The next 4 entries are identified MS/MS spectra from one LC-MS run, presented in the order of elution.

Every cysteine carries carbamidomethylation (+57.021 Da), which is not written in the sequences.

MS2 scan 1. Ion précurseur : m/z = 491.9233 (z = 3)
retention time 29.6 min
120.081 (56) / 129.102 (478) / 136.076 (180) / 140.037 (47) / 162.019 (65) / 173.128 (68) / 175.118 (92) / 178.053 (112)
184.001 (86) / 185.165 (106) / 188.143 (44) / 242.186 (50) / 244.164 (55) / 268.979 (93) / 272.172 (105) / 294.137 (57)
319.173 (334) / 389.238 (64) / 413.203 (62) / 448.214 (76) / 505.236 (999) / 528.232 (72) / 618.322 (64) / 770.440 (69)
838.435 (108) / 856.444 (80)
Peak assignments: 175.118 -> y1, 319.173 -> y3, 448.214 -> y4, 505.236 -> y5, 618.322 -> y6, 242.186 -> b2, 856.444 -> b8, 838.435 -> b8-H2O, 413.203 -> int(PSVE), 528.232 -> int(PSVED)
Peptide: KIPSVEDSLGEGSR
Estimated probability: 0.90
Lower-ranked matches: none
Theoretical neutral mass: 1472.7471 Da
Error: +0.7 ppm
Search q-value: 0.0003
Protein's organism: Homo sapiens

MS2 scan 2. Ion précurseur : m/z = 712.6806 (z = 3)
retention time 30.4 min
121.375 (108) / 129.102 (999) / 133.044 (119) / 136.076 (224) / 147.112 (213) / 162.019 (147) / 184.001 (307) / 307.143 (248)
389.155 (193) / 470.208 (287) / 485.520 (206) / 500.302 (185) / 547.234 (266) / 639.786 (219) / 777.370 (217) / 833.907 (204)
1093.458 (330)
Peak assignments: 147.112 -> y1, 307.143 -> y2, 470.208 -> y3, 1093.458 -> y8, 547.234 -> y8++, 777.370 -> b14++, 833.907 -> b15++, 129.102 -> y1-H2O, 133.044 -> imm. C(cam), 136.076 -> imm. Y
Peptide: KNLDSTTVAIHDEEIYCK
Estimated probability: 0.90
Lower-ranked matches: none
Theoretical neutral mass: 2135.0205 Da
Error: -0.2 ppm
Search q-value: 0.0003
Protein's organism: Homo sapiens

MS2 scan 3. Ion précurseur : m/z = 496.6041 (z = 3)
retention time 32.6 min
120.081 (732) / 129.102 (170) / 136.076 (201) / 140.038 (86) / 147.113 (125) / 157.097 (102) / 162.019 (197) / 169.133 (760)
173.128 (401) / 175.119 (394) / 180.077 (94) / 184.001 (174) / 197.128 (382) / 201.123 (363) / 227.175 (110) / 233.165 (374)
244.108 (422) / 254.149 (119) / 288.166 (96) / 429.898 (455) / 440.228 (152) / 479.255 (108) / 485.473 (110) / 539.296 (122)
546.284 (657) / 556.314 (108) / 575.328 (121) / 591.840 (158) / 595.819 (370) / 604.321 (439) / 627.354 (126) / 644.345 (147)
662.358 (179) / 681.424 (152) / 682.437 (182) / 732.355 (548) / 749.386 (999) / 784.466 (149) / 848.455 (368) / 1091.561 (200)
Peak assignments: 175.119 -> y1, 575.328 -> y5, 288.166 -> y5++, 662.358 -> y6, 749.386 -> y7, 848.455 -> y8, 1091.561 -> y10, 546.284 -> y10++, 595.819 -> y11++, 644.345 -> y12++, 429.898 -> y12+++, 201.123 -> b2, 732.355 -> y7-NH3, 173.128 -> a2, 129.102 -> int(VG-CO), 157.097 -> int(VG), 169.133 -> int(PV-CO), 197.128 -> int(PV), 244.108 -> int(GW), 254.149 -> int(PVG), 440.228 -> int(PVGW), 539.296 -> int(PVGWV)
Peptide: LSPVGWVSSSQGKR
Estimated probability: 0.99
Lower-ranked matches: none
Theoretical neutral mass: 1486.7892 Da
Error: +0.8 ppm
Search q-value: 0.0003
Protein's organism: Homo sapiens

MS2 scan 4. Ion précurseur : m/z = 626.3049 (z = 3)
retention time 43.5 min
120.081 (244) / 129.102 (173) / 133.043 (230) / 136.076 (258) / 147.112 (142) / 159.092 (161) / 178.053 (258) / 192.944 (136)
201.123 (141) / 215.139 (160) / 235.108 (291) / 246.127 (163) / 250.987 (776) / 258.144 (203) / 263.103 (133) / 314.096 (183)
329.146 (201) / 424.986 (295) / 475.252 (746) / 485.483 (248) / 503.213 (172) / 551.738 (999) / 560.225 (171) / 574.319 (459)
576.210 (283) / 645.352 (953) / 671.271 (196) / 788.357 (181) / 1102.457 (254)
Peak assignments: 147.112 -> y1, 475.252 -> y4, 574.319 -> y5, 645.352 -> y6, 329.146 -> b3, 576.210 -> b5, 788.357 -> b7, 129.102 -> y1-H2O, 258.144 -> y2-H2O, 215.139 -> int(TL), 133.043 -> imm. C(cam)
Peptide: QEASCLVDDTLAVAQEK
Estimated probability: 0.90
Lower-ranked matches: none
Theoretical neutral mass: 1875.8884 Da
Error: +2.4 ppm
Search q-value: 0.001
Protein's organism: Homo sapiens

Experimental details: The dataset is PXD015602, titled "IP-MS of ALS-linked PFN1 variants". Organism: Homo sapiens. Sample conditions: extract: immunoprecipitation of PFN1. Digested with trypsin. Fragmentation was carried out by HCD, with Q Exactive as the instrument.